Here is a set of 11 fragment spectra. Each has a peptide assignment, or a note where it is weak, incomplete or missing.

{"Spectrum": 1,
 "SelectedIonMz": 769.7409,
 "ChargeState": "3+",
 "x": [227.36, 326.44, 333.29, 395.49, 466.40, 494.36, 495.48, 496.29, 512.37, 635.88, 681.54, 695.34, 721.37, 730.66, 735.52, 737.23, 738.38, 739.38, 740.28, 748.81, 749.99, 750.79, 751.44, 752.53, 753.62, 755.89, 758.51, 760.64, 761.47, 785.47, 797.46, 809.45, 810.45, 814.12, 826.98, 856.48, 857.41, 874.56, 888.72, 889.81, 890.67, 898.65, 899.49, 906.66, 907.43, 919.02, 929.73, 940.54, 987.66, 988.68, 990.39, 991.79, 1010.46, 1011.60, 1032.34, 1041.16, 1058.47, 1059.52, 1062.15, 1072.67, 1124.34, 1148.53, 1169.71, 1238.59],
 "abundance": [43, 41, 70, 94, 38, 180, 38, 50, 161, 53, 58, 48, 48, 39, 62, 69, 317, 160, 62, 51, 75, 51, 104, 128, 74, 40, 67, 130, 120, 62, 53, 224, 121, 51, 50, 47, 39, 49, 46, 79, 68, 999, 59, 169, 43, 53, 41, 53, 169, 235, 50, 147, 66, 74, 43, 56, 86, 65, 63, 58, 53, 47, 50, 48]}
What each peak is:
ion	m/z
y(3)	333.29
y(4)	496.29
y(6)	681.54
y(7)	738.38
y(8)	809.45
y(15)(2+)	755.89
y(18)(2+)	898.65
y(20)(2+)	991.79
y(21)(2+)	1041.16
b(2)	227.36
b(3)	326.44
b(5)	512.37
b(8)	797.46
b(12)	1169.71
b(13)(2+)	635.88
b(15)(2+)	749.99
b(16)(2+)	785.47
b(17)(2+)	814.12
b(19)(2+)	906.66
y(7)-NH3	721.37
b(4)-H2O	395.49
b(5)-H2O	494.36
b(5)-H2O iso1	495.48
y(7) iso1	739.38
y(8) iso1	810.45
Proposed sequence: LIVSVPTSN(deam)SGITDIAGNAYSVK
Conf.: 0.80
Observed mass: 2306.201 Da

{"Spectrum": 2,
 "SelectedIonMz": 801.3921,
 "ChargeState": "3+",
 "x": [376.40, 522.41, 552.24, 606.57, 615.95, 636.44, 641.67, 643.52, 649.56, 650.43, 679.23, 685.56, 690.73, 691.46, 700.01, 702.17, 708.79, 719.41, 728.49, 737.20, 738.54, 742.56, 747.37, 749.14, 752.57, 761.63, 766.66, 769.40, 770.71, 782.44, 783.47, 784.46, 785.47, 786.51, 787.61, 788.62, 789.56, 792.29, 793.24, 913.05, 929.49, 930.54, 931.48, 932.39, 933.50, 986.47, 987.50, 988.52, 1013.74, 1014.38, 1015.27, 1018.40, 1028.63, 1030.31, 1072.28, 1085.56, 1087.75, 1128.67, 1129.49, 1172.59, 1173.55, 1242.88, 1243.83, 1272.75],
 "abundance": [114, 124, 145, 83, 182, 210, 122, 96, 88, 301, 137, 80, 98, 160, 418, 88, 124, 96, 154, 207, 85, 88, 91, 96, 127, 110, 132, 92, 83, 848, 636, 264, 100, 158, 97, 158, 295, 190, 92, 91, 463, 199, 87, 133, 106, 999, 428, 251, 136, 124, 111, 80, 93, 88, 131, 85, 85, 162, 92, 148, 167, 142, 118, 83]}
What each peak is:
ion	m/z
y(4)	522.41
y(6)	782.44
y(7)	929.49
y(8)	986.47
y(9)	1085.56
y(10)	1172.59
y(11)(2+)	636.44
b(9)	1018.40
b(11)(2+)	615.95
b(13)(2+)	708.79
b(20)(2+)	1128.67
b(12)-H2O(2+)	650.43
b(13)-H2O(2+)	700.01
y(7) iso1	930.54
y(8) iso1	987.50
Proposed sequence: TTLKNDN(deam)DDIVSVGFPYFNNK
Conf.: 0.55
Also possible: TTLKN(deam)DNDDIVSVGFPYFNNK, 0.35
Observed mass: 2401.154 Da

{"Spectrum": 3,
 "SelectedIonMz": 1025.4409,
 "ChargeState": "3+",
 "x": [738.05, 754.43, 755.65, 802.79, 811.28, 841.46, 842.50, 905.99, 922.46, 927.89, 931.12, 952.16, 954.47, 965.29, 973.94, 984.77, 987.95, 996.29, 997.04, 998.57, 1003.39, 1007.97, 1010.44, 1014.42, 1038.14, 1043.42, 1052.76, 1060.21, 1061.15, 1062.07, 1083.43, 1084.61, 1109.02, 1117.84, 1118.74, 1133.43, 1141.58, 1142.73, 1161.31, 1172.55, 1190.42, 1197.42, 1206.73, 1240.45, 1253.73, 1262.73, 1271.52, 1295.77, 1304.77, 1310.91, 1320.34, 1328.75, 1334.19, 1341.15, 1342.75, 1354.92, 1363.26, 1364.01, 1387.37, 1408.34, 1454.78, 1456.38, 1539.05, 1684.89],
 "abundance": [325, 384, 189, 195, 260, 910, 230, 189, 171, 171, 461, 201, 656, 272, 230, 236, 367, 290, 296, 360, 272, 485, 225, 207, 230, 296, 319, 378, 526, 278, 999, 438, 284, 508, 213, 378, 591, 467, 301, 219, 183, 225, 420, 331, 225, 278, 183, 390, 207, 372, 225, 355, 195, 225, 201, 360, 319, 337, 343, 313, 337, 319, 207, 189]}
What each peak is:
ion	m/z
y(6)	754.43
y(7)	841.46
y(8)	954.47
y(9)	1083.43
y(11)	1271.52
y(14)(2+)	811.28
y(18)(2+)	1060.21
y(19)(2+)	1141.58
y(21)(2+)	1262.73
y(23)(2+)	1363.26
b(12)	1454.78
b(16)(2+)	931.12
b(17)(2+)	996.29
b(18)(2+)	1061.15
b(19)(2+)	1117.84
b(20)(2+)	1161.31
b(23)(2+)	1304.77
b(10) or b(22)(2+)	1240.45
y(21)-H2O(2+) or y(11)-H2O	1253.73
y(7) iso1	842.50
y(9) iso1	1084.61
Proposed sequence: DAYSNLEYFHTIM(ox)SN(deam)GMEISGTEYRE
Conf.: 0.85
Also possible: DAYSNLEYFHTIMSN(deam)GM(ox)EISGTEYRE, 0.05
Modifications: oxidation on M13 and deamidation on N15 | Elemental formula: C132H192N32O49S2 | Bonds covered: 12 of 25 | Observed mass: 3073.301 Da

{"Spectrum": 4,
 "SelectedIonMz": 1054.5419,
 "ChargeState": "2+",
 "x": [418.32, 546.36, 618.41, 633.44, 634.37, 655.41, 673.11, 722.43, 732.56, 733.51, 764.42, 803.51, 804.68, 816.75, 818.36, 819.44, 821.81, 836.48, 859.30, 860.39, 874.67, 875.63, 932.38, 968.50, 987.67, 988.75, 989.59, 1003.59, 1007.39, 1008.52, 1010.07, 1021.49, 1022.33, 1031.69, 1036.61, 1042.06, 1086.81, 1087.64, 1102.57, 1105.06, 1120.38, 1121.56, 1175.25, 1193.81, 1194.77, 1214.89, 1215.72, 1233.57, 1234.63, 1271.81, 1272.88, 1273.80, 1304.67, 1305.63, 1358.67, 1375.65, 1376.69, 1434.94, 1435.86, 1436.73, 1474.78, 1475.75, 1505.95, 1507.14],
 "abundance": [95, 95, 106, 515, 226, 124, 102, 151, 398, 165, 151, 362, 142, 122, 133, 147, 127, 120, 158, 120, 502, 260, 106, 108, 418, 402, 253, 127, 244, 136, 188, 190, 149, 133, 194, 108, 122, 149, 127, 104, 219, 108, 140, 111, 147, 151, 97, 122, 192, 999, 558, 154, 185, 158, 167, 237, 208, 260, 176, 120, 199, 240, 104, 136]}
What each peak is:
ion	m/z
y(4)	418.32
y(6)	546.36
y(7)	633.44
y(8)	732.56
y(9)	803.51
y(10)	874.67
y(11)	987.67
y(12)	1086.81
y(13)	1214.89
y(14)	1271.81
y(15)	1434.94
y(16)	1505.95
b(8)	836.48
b(10)	1021.49
b(12)	1233.57
b(13)	1304.67
b(14)	1375.65
b(15)	1474.78
b(7)-H2O	655.41
b(8)-H2O	818.36
b(8)-NH3	819.44
b(11)-H2O	1102.57
b(14)-NH3	1358.67
y(7) iso1	634.37
y(8) iso1	733.51
y(9) iso1	804.68
y(10) iso1	875.63
b(10) iso1	1022.33
y(13) iso1	1215.72
y(14) iso1	1272.88
b(13) iso1	1305.63
b(14) iso1	1376.69
y(15) iso1	1435.86
Proposed sequence: ATQDADAYGQVLAAVSGAGTIK via the M+1 peak
Conf.: 0.99
Modifications: none | Elemental formula: C90H147N25O33 | Bonds covered: 12 of 21 | Observed mass: 2107.069 Da (M+1 peak)

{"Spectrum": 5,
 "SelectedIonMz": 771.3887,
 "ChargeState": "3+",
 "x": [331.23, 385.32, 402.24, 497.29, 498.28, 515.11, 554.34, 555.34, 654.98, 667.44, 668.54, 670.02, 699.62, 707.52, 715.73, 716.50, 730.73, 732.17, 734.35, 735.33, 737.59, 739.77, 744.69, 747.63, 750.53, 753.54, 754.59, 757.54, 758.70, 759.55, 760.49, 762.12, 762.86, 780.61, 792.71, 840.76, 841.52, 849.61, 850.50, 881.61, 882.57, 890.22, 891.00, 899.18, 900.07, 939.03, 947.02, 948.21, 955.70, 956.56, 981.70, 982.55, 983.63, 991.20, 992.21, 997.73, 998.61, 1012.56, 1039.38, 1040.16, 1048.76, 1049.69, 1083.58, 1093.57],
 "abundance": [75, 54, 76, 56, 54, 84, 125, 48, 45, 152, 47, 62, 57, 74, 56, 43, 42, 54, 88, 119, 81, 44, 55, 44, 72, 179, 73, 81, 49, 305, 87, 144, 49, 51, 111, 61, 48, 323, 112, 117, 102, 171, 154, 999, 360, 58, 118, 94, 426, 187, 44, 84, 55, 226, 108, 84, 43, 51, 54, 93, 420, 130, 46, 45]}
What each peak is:
ion	m/z
y(5)	554.34
y(6)	667.44
y(7)	780.61
y(8)	881.61
y(9)	982.55
y(12)(2+)	670.02
y(13)(2+)	734.35
y(15)(2+)	849.61
y(16)(2+)	899.18
y(17)(2+)	955.70
y(18)(2+)	991.20
y(19)(2+)	1048.76
y(20)(3+)	737.59
b(3)	331.23
b(4)	402.24
b(5)	515.11
b(18)(2+)	997.73
y(16)-H2O(2+)	890.22
b(5)-H2O	497.29
b(14)-H2O(2+)	757.54
y(5) iso1	555.34
y(6) iso1	668.54
y(9) iso1	983.63
Proposed sequence: TNDAIVDDEKNNTTLIHVNGK via the M+1 peak
Conf.: 0.98
Modifications: none | Elemental formula: C96H159N29O37 | Bonds covered: 14 of 20 | Observed mass: 2311.144 Da (M+1 peak)

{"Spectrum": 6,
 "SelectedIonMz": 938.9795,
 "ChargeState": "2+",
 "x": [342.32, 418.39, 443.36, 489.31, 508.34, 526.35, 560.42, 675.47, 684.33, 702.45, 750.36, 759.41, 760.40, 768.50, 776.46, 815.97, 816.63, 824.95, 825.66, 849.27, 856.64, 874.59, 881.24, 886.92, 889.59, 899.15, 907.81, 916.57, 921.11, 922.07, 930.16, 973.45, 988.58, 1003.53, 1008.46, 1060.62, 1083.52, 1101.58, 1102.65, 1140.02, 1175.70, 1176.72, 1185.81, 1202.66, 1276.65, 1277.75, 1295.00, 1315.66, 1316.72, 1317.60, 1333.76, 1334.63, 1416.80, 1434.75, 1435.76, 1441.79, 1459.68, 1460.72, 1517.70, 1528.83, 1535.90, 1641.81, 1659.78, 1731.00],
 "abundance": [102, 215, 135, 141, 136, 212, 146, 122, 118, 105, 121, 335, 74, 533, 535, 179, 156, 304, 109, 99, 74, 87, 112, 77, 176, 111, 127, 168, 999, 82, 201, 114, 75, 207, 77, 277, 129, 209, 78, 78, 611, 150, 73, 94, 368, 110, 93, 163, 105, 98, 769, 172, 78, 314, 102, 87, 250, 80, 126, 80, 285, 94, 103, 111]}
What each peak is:
ion	m/z
y(4)	418.39
y(5)	489.31
y(6)	560.42
y(7)	675.47
y(8)	776.46
y(9)	889.59
y(10)	1003.53
y(11)	1060.62
y(12)	1175.70
y(13)	1276.65
y(14)	1333.76
y(15)	1434.75
y(16)	1535.90
y(16)(2+)	768.50
y(17)(2+)	824.95
b(3)	342.32
b(4)	443.36
b(7)	702.45
b(9)	874.59
b(10)	988.58
b(11)	1101.58
b(12)	1202.66
b(15)	1459.68
b(17)	1659.78
b(18)	1731.00
y(14)-H2O	1315.66
y(15)-H2O	1416.80
y(16)-H2O	1517.70
y(17)-H2O(2+)	815.97
b(5)-H2O	526.35
b(7)-H2O	684.33
b(9)-H2O	856.64
b(11)-H2O	1083.52
b(12)-NH3	1185.81
b(15)-H2O	1441.79
b(16)-H2O	1528.83
b(17)-H2O	1641.81
y(8)-NH3 or y(16)-H2O(2+)	759.41
precursor-H2O(2+)	930.16
b(11) iso1	1102.65
y(12) iso1	1176.72
y(13) iso1	1277.75
y(14) iso1	1334.63
y(15) iso1	1435.76
b(15) iso1	1460.72
Proposed sequence: DIITTGTN(deam)GNITDAASLAK
Conf.: 0.99
Modifications: deamidation on N8 | Elemental formula: C78H133N21O32 | Bonds covered: 16 of 18 | Observed mass: 1875.944 Da

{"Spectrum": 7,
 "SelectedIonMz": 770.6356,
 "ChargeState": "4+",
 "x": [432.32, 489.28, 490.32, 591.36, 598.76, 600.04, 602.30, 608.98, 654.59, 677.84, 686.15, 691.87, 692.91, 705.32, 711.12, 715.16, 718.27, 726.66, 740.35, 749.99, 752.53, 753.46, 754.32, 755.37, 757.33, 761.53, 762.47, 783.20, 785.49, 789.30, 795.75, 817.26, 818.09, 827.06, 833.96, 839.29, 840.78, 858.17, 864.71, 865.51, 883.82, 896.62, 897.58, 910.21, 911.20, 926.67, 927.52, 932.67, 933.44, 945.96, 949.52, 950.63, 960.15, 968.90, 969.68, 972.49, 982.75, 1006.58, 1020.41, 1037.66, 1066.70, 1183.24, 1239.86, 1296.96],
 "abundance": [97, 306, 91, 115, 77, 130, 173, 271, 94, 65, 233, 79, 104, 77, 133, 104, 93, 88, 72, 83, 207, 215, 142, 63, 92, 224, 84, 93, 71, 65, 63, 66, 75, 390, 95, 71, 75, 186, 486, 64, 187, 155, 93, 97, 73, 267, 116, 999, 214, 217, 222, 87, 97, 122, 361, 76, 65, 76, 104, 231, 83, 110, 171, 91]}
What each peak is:
ion	m/z
y(4)	432.32
y(5)	489.28
y(6)	602.30
y(9)	949.52
y(10)	1006.58
y(12)(2+)	608.98
b(16)(2+)	840.78
b(18)(2+)	932.67
b(23)(2+)	1183.24
b(24)(2+)	1239.86
b(24)(3+)	827.06
b(25)(3+)	864.71
b(26)(3+)	883.82
b(27)(3+)	926.67
b(20)(2+) or y(21)-H2O(2+)	1037.66
y(5) iso1	490.32
y(9) iso1	950.63
Proposed sequence: IAYN(deam)GHETTGGFKNSTLAPLGSM(ox)LIGEGAR
Conf.: 0.50
Also possible: IAYNGHETTGGFKN(deam)STLAPLGSM(ox)LIGEGAR, 0.25
Observed mass: 3078.513 Da

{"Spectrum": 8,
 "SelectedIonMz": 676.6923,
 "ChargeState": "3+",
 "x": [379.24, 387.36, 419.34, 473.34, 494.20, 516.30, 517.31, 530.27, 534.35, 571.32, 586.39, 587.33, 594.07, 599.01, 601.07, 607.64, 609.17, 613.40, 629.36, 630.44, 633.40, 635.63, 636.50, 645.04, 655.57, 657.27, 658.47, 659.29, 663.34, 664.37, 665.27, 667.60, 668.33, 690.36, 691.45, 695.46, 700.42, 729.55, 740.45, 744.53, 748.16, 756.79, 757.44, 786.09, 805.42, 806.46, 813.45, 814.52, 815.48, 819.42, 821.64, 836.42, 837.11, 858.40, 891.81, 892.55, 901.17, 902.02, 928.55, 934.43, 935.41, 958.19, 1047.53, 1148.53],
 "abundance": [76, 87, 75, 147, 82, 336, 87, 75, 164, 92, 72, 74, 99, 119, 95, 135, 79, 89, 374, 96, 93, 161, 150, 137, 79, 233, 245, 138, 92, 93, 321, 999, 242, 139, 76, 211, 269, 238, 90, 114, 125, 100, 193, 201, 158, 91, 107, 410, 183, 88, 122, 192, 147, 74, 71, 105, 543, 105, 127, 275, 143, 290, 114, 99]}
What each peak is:
ion	m/z
y(3)	387.36
y(4)	516.30
y(5)	629.36
y(6)	757.44
y(6)(2+)	379.24
y(7)	814.52
y(12)(2+)	665.27
y(13)(2+)	729.55
y(14)(2+)	786.09
y(15)(2+)	836.42
y(16)(2+)	901.17
y(17)(2+)	958.19
b(5)	571.32
b(14)(2+)	756.79
b(15)(2+)	821.64
y(6)-NH3	740.45
y(11)(2+) or y(16)(3+)	601.07
b(6) or b(13)(2+)	700.42
y(4) iso1	517.31
y(5) iso1	630.44
y(7) iso1	815.48
Proposed sequence: INETLEKN(deam)GDVGQLEVLR
Conf.: 0.90
Modifications: deamidation on N8 | Elemental formula: C86H146N24O32 | Bonds covered: 11 of 17 | Observed mass: 2027.055 Da

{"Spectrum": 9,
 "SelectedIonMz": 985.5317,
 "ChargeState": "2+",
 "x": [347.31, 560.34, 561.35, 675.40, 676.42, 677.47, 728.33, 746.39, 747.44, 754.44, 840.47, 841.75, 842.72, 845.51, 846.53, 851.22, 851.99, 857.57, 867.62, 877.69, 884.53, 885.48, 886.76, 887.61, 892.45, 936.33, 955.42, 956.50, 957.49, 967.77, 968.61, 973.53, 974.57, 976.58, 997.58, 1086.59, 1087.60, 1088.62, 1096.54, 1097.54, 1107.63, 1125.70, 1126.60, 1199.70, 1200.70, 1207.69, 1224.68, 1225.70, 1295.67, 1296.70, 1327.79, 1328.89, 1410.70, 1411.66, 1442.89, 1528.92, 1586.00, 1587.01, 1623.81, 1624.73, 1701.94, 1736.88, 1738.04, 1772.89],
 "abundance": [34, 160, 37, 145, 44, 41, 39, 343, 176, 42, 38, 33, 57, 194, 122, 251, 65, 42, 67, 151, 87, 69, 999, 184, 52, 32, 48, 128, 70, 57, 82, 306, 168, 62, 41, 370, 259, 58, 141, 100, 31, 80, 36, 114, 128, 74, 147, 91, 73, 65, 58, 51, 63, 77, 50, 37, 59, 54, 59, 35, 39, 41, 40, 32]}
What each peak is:
ion	m/z
y(3)	347.31
y(6)	560.34
y(7)	675.40
y(8)	746.39
y(9)	845.51
y(10)	973.53
y(11)	1086.59
y(12)	1199.70
y(13)	1327.79
y(15)	1528.92
y(16)	1586.00
y(17)(2+)	851.22
y(18)(2+)	886.76
b(9)	884.53
b(10)	997.58
b(11)	1125.70
b(12)	1224.68
b(13)	1295.67
b(14)	1410.70
b(17)	1623.81
b(18)	1736.88
y(8)-H2O	728.33
y(10)-NH3	956.50
y(18)-H2O(2+)	877.69
b(8)-NH3	754.44
b(11)-H2O	1107.63
b(12)-NH3	1207.69
precursor-H2O(2+)	976.58
y(6) iso1	561.35
y(7) iso1	676.42
y(8) iso1	747.44
y(9) iso1	846.53
y(10)-NH3 iso1	957.49
y(10) iso1	974.57
y(11) iso1	1087.60
b(11) iso1	1126.60
b(12) iso1	1225.70
b(13) iso1	1296.70
y(13) iso1	1328.89
y(16) iso1	1587.01
b(17) iso1	1624.73
b(18) iso1	1738.04
Proposed sequence: VVAN(deam)GSNQIIQVADGGVLSK
Conf.: 0.70
Also possible: VVANGSN(deam)QIIQVADGGVLSK, 0.20
Observed mass: 1969.049 Da

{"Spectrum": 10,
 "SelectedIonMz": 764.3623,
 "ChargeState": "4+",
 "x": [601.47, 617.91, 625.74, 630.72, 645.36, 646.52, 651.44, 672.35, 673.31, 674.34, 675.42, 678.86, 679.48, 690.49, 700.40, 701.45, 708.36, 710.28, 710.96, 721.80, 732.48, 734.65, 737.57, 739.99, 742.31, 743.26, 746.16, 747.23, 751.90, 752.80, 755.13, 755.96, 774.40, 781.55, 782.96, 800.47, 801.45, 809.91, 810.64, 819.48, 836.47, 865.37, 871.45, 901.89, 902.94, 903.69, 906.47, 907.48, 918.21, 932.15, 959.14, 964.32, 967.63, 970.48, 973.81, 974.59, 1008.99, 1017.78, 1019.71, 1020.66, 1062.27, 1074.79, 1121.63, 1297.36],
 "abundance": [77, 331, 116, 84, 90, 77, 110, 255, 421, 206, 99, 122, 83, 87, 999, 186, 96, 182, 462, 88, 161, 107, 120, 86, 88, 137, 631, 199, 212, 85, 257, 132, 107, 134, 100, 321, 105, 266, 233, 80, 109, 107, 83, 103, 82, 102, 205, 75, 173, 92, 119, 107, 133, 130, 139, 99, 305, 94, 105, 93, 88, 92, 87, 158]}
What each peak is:
ion	m/z
y(6)	690.49
y(7)	819.48
y(8)	906.47
b(7)	800.47
b(15)(2+)	836.47
b(16)(2+)	918.21
b(17)(2+)	967.63
b(19)(2+)	1074.79
b(23)(2+)	1297.36
y(11)-H2O(2+)	601.47
b(18)-H2O(2+)	1008.99
y(6)-NH3 or b(18)-H2O(3+)	673.31
b(20)(3+) or y(20)-H2O(3+)	746.16
b(7) iso1	801.45
y(8) iso1	907.48
Proposed sequence: SDDKIQILQDGSHSM(ox)YVTLSENDISNK via the M+1 peak
Conf.: 0.45
Also possible: SDDKIQILQ(deam)DGSHSM(ox)YVTLSENDISNK, 0.20; SDDKIQILQDGSHSM(ox)YVTLSENDISN(deam)K, 0.05
Observed mass: 3053.420 Da (M+1 peak)

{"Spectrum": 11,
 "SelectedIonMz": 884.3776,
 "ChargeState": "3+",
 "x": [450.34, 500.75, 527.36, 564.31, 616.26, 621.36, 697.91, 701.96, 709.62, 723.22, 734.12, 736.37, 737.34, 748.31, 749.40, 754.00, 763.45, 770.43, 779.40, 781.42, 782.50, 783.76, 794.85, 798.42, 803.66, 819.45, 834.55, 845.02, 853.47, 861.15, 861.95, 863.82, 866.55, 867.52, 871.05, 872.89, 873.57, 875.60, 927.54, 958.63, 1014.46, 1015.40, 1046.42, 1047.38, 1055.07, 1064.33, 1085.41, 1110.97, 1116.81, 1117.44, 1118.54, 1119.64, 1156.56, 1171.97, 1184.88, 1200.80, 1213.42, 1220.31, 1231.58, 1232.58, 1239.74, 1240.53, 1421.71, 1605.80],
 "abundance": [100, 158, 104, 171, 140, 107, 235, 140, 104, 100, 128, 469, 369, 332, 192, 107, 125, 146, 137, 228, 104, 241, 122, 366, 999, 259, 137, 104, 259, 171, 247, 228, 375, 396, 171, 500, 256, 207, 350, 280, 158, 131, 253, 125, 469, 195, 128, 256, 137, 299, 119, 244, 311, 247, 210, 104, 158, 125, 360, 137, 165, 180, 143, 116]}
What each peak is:
ion	m/z
y(6)	564.31
y(7)	621.36
y(8)	736.37
y(10)	1046.42
y(11)	1117.44
y(12)	1231.58
y(12)(2+)	616.26
y(13)(2+)	697.91
y(14)(2+)	748.31
y(15)(2+)	783.76
y(16)(2+)	819.45
y(18)(2+)	927.54
y(22)(2+)	1119.64
b(5)	527.36
b(8)	798.42
b(10)	1014.46
b(11)	1085.41
b(12)	1156.56
b(16)	1605.80
b(16)(2+)	803.66
b(18)(2+)	958.63
b(22)(2+)	1116.81
b(8)-NH3	781.42
b(14)-H2O(2+)	701.96
b(23)-H2O(2+)	1171.97
a(8)	770.43
y(24)(2+) or b(13)-NH3	1240.53
b(8)-NH3 iso1	782.50
y(10) iso1	1047.38
y(11) iso1	1118.54
y(12) iso1	1232.58
Proposed sequence: NGNQIDGVTDAATYNAYM(ox)N(deam)GGSEGSK
Conf.: 0.95
Modifications: oxidation on M18 and deamidation on N19 | Elemental formula: C107H163N31O46S | Bonds covered: 14 of 25 | Observed mass: 2650.111 Da

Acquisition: The study's record names Bathymodiolus thermophilus and Bathymodiolus azoricus. Recorded for this sample: material: gill tissue. Proteins were digested with trypsin. Fragments were measured at unit resolution, so match them within 0.5 m/z.